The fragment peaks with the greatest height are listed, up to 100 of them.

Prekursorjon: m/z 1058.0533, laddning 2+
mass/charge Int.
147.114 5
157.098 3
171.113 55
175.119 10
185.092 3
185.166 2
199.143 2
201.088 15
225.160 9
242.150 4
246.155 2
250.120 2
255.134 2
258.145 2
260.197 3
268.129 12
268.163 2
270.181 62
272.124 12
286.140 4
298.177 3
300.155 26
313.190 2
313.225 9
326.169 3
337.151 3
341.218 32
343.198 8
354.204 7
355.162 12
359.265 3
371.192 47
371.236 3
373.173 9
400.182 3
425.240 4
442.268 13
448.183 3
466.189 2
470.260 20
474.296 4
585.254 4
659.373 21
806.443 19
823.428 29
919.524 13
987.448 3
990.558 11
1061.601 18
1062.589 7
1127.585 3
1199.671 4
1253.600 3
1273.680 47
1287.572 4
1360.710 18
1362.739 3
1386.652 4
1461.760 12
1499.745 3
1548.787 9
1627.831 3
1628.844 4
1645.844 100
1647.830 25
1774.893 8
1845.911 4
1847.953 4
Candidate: AVVAEPSTSPDAALFGQDVLK, probability 99%
Elemental formula: C94H151N23O32 | Precursor mass error: +1.2 ppm | Explained intensity: 82% | Backbone bonds with an ion: 17 of 20 | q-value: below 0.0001 | From protein: PEGA domain-containing protein (MXAN_2482, Q1D9H1) | Position in protein: 243-263 | Order not fixed by the main ion series: A1-V2, P10-D11, G16-Q17
Matched peaks:
y1 147.114
int(PS-CO) 157.098
b2 171.113
int(PS) 185.092
int(VV) 199.143
int(AE) 201.088
y2 260.197
int(PST-H2O) 268.129
b3 270.181
int(PST) 286.140
int(VAE) 300.155
a4 313.225
b4 341.218
int(PDAA) 355.162
y3 359.265
int(DAAL) 371.192
int(PSTS) 373.173
int(GQDV) 400.182
a5 442.268
int(FGQD) 448.183
b5 470.260
y4 474.296
int(PSTSPD) 585.254
y6 659.373
y7 806.443
y16++ 823.428
y8 919.524
y9 990.558
y10 1061.601
y12 1273.680
y13 1360.710
y14 1461.760
y15 1548.787
y16-H2O 1627.831
y16-H2O iso1 1628.844
y16 1645.844
y17 1774.893
y18 1845.911

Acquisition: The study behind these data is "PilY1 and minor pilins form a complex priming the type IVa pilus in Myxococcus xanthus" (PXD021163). Species sampled: Myxococcus xanthus DK 1622. Recorded for this sample: strain: DK1622 derivative. The peptides come from proteins digested with trypsin. Measurements were performed with Q Exactive as the instrument.